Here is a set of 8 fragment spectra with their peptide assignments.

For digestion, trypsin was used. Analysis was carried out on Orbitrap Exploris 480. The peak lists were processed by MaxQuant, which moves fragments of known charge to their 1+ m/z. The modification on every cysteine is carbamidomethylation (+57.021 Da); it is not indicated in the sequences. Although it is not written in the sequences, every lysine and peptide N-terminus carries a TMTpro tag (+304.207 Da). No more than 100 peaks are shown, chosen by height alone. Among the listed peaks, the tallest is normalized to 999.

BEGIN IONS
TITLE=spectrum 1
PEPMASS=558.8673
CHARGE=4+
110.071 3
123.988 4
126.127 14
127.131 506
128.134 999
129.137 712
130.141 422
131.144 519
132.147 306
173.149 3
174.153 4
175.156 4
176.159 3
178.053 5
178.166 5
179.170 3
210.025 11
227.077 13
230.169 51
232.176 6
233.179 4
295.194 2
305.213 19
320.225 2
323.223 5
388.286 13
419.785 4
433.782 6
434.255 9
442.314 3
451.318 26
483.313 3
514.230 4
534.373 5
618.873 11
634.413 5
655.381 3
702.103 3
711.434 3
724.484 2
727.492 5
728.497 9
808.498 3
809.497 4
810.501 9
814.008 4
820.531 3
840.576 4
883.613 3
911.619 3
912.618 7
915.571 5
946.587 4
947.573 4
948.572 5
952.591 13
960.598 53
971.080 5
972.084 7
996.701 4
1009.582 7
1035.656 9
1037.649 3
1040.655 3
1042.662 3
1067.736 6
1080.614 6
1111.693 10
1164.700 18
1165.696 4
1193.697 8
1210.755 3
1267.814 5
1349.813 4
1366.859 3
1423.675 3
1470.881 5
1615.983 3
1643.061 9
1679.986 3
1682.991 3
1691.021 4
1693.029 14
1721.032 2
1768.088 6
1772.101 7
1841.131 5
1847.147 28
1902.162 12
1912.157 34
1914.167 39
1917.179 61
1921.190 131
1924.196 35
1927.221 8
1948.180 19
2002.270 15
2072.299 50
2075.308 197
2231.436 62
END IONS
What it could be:
1. EKVAEALKK | highly likely
Peak annotations: 451.318 -> y1+, 883.613 -> y2+, 442.314 -> y2++, 996.701 -> y3+, 1067.736 -> y4+, 534.373 -> y4++, 1267.814 -> y6+, 634.413 -> y6++, 434.255 -> b1+, 433.782 -> b2++, 483.313 -> b3++, 618.873 -> b6++, 1349.813 -> b7+, 305.213 -> whole tag, 126.127 -> reporter, 127.131 -> reporter, 128.134 -> reporter, 129.137 -> reporter, 130.141 -> reporter, 131.144 -> reporter, 132.147 -> reporter

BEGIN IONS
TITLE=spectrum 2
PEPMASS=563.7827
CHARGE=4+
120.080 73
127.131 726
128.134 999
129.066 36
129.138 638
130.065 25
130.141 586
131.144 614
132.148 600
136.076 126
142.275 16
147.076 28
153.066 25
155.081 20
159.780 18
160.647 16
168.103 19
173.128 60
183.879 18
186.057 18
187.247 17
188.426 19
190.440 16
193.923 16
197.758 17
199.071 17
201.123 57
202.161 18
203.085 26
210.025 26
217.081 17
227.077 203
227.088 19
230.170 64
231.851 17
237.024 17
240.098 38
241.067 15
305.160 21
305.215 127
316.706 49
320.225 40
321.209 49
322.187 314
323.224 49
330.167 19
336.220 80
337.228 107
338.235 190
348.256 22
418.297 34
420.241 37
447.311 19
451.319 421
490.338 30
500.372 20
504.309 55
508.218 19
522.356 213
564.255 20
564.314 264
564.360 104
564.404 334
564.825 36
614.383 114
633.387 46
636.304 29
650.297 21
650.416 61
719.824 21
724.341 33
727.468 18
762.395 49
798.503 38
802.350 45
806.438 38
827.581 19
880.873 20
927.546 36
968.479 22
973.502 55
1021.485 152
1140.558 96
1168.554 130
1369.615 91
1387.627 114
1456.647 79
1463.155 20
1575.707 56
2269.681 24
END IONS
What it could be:
1. DTDRDNFMSSEQAK | almost certain
Peak annotations: 451.319 -> y1+, 522.356 -> y2+, 650.416 -> y3+, 420.241 -> b1+, 1021.485 -> b6+, 1168.554 -> b7+, 650.297 -> b8++, 633.387 -> y3-NH3+, 1140.558 -> a7+, 120.080 -> imm(F), 305.215 -> whole tag, 127.131 -> reporter, 128.134 -> reporter, 129.138 -> reporter, 130.141 -> reporter, 131.144 -> reporter, 132.148 -> reporter

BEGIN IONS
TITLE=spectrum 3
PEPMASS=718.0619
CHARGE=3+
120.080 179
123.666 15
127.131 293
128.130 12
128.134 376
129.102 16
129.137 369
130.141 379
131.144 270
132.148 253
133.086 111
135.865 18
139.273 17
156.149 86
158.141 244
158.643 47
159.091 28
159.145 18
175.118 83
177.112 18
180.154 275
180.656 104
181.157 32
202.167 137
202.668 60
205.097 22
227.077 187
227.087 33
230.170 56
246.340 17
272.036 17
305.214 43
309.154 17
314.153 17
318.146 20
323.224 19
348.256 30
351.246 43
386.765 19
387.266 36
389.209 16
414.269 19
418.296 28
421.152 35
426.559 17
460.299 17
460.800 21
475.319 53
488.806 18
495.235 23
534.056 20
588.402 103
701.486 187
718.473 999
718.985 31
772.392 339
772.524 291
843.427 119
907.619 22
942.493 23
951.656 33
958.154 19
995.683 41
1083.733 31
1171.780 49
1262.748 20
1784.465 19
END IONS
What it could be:
1. VAILAFGSM[Oxidation]VAPASAAAER | highly likely
Peak annotations: 175.118 -> y1+, 772.392 -> y8+, 843.427 -> y9+, 942.493 -> y10+, 475.319 -> b2+, 588.402 -> b3+, 701.486 -> b4+, 772.524 -> b5+, 205.097 -> internal FG, 318.146 -> internal M[Oxidation]VA, 120.080 -> imm(F), 305.214 -> whole tag, 127.131 -> reporter, 128.130 -> reporter, 128.134 -> reporter, 129.137 -> reporter, 130.141 -> reporter, 131.144 -> reporter, 132.148 -> reporter

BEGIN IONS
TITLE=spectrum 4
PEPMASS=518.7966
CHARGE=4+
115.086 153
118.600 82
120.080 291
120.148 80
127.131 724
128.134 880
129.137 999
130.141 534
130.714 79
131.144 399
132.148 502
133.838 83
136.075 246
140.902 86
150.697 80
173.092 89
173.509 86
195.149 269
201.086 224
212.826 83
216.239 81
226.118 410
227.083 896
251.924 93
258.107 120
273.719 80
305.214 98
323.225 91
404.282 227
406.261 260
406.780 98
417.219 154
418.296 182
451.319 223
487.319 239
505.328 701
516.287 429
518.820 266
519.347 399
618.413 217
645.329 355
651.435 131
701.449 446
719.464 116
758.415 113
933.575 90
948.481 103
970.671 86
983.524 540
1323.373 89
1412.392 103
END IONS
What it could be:
1. VTITAEGLPQLEVQGGR | almost certain
Peak annotations: 417.219 -> y4+, 516.287 -> y5+, 645.329 -> y6+, 758.415 -> y7+, 983.524 -> y9+, 404.282 -> b1+, 505.328 -> b2+, 618.413 -> b3+, 719.464 -> b4+, 487.319 -> b2-H2O+, 701.449 -> b4-H2O+, 173.092 -> internal TA, 201.086 -> internal AE, 226.118 -> internal PQ, 258.107 -> internal AEG, 305.214 -> whole tag, 127.131 -> reporter, 128.134 -> reporter, 129.137 -> reporter, 130.141 -> reporter, 131.144 -> reporter, 132.148 -> reporter

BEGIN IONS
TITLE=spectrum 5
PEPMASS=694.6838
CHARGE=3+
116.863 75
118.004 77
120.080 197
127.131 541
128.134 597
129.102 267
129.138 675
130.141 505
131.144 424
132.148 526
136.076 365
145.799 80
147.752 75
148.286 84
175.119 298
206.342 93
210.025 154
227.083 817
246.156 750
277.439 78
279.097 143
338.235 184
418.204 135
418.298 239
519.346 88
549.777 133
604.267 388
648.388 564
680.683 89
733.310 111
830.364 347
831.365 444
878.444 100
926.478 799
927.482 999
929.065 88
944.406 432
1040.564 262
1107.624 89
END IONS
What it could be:
1. ITEYDLVNPEADGDAR | almost certain
Peak annotations: 175.119 -> y1+, 246.156 -> y2+, 418.204 -> y4+, 604.267 -> y6+, 733.310 -> y7+, 830.364 -> y8+, 944.406 -> y9+, 418.298 -> b1+, 519.346 -> b2+, 648.388 -> b3+, 926.478 -> b5+, 279.097 -> internal YD, 136.076 -> imm(Y), 127.131 -> reporter, 128.134 -> reporter, 129.138 -> reporter, 130.141 -> reporter, 131.144 -> reporter, 132.148 -> reporter

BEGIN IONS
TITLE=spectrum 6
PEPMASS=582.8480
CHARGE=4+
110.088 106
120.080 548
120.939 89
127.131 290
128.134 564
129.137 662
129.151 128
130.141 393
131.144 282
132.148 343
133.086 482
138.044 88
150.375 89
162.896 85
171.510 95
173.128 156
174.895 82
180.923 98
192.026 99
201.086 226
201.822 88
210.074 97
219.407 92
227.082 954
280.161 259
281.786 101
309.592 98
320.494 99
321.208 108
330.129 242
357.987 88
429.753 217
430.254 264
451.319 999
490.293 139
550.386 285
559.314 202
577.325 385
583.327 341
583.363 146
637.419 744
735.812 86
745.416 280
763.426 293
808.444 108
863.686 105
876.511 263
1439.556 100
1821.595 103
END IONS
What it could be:
1. GQSVSIIAEELFLSVK | highly likely
Peak annotations: 451.319 -> y1+, 550.386 -> y2+, 637.419 -> y3+, 490.293 -> b2+, 577.325 -> b3+, 763.426 -> b5+, 876.511 -> b6+, 559.314 -> b3-H2O+, 745.416 -> b5-H2O+, 201.086 -> internal AE, 330.129 -> internal AEE, 120.080 -> imm(F), 127.131 -> reporter, 128.134 -> reporter, 129.137 -> reporter, 130.141 -> reporter, 131.144 -> reporter, 132.148 -> reporter

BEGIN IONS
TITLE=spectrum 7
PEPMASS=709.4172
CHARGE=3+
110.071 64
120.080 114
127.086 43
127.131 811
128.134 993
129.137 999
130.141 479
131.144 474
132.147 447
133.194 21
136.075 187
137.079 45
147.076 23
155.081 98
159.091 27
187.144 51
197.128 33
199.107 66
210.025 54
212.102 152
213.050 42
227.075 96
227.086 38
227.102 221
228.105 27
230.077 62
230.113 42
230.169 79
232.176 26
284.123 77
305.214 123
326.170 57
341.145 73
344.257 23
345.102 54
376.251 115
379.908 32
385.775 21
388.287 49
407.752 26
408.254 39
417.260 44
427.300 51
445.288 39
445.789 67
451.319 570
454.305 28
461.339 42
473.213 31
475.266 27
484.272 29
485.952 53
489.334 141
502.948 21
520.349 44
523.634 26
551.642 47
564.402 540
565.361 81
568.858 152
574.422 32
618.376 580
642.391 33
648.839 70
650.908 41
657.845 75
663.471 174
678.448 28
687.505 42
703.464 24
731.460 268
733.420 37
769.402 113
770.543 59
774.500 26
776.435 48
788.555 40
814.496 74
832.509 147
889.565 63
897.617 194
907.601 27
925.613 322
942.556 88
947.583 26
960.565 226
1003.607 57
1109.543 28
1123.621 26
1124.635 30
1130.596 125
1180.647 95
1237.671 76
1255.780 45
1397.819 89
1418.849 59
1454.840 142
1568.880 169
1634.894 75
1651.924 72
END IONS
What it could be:
1. AIEITQYGGPEVLK | almost certain
Peak annotations: 451.319 -> y1+, 564.402 -> y2+, 663.471 -> y3+, 889.565 -> y5+, 445.288 -> y5++, 1003.607 -> y7+, 376.251 -> b1+, 489.334 -> b2+, 618.376 -> b3+, 731.460 -> b4+, 832.509 -> b5+, 960.565 -> b6+, 1123.621 -> b7+, 1180.647 -> b8+, 1237.671 -> b9+, 774.500 -> y4-H2O+, 814.496 -> b5-H2O+, 942.556 -> b6-H2O+, 461.339 -> a2+, 703.464 -> a4+, 127.086 -> internal GP-CO, 155.081 -> internal GP, 199.107 -> internal PE-CO, 212.102 -> internal GGP, 227.102 -> internal PE, 230.113 -> internal TQ, 284.123 -> internal GPE, 326.170 -> internal PEV, 341.145 -> internal GGPE, 136.075 -> imm(Y), 305.214 -> whole tag, 127.131 -> reporter, 128.134 -> reporter, 129.137 -> reporter, 130.141 -> reporter, 131.144 -> reporter, 132.147 -> reporter, 137.079 -> imm(Y) isotope, 228.105 -> internal PE isotope

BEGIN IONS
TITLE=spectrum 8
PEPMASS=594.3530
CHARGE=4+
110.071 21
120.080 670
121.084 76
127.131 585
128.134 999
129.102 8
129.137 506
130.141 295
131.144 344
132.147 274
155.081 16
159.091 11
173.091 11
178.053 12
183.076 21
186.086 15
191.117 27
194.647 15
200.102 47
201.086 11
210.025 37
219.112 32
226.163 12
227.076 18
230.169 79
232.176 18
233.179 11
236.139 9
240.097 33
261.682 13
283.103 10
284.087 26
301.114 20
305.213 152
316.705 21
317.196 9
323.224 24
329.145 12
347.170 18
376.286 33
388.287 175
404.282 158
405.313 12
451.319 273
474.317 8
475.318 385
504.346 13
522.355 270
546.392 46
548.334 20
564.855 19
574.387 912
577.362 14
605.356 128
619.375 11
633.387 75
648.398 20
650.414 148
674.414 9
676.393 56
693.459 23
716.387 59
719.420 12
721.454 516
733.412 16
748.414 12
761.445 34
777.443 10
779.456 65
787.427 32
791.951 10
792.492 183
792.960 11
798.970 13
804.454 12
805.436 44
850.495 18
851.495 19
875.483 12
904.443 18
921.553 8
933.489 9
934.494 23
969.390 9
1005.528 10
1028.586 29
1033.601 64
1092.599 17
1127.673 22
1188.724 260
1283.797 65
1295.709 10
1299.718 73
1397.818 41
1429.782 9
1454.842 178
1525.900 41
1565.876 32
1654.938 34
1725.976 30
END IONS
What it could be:
1. VAVFAQGDKAEQAK | almost certain
Peak annotations: 451.319 -> y1+, 226.163 -> y1++, 522.355 -> y2+, 261.682 -> y2++, 650.414 -> y3+, 779.456 -> y4+, 850.495 -> y5+, 1397.818 -> y7+, 1454.842 -> y8+, 791.951 -> y9++, 404.282 -> b1+, 475.318 -> b2+, 574.387 -> b3+, 721.454 -> b4+, 792.492 -> b5+, 1092.599 -> b8+, 504.346 -> y2-H2O+, 633.387 -> y3-NH3+, 317.196 -> y3-NH3++, 761.445 -> y4-H2O+, 1565.876 -> y9-NH3+, 376.286 -> a1+, 546.392 -> a3+, 693.459 -> a4+, 173.091 -> internal AE-CO, 183.076 -> internal AE-H2O, 186.086 -> internal QG, 191.117 -> internal FA-CO, 200.102 -> internal AQ, 201.086 -> internal AE, 219.112 -> internal FA, 301.114 -> internal QGD, 329.145 -> internal AEQ, 347.170 -> internal FAQ, 548.334 -> internal DK, 605.356 -> internal GDK, 619.375 -> internal DKA, 676.393 -> internal GDKA, 733.412 -> internal QGDK, 748.414 -> internal DKAE, 120.080 -> imm(F), 305.213 -> whole tag, 127.131 -> reporter, 128.134 -> reporter, 129.137 -> reporter, 130.141 -> reporter, 131.144 -> reporter, 132.147 -> reporter, 121.084 -> imm(F) isotope, 851.495 -> y5+ isotope